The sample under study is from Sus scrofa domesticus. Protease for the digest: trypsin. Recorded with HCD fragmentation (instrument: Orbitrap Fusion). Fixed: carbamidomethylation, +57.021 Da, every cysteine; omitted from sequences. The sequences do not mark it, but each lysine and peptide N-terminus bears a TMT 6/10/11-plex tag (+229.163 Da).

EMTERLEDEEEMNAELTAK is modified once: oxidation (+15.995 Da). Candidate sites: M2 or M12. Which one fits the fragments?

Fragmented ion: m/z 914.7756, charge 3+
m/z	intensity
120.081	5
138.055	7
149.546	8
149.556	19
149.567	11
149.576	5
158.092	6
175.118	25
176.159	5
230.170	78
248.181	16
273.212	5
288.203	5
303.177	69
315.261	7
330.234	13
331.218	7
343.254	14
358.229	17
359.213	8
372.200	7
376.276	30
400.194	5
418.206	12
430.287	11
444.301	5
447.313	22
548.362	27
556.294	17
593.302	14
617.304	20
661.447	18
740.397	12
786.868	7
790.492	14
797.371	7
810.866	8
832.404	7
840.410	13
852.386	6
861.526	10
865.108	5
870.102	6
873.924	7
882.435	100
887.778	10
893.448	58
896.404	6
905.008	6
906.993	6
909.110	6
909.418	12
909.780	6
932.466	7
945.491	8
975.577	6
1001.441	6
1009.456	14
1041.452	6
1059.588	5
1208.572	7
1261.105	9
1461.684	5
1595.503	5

Supporting ion data: b8++ at 617.304 and b11++ at 810.866. Fit: M12, not M2. Answer: M12 (EMTERLEDEEEM[Oxidation]NAELTAK).

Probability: 0.99
Ion assignments:
- cleaved tag, 230.170
- precursor-CH4SO+++, 893.448
- y1, 376.276
- y3, 548.362
- y2, 447.313
- b8++, 617.304
- y4, 661.447
- y5, 790.492
- y2-NH3, 430.287
- y6, 861.526
- b11++, 810.866
- b1, 359.213
- a1, 331.218
- y7, 975.577
- b15++, 1041.452
- precursor-NH3+++, 909.110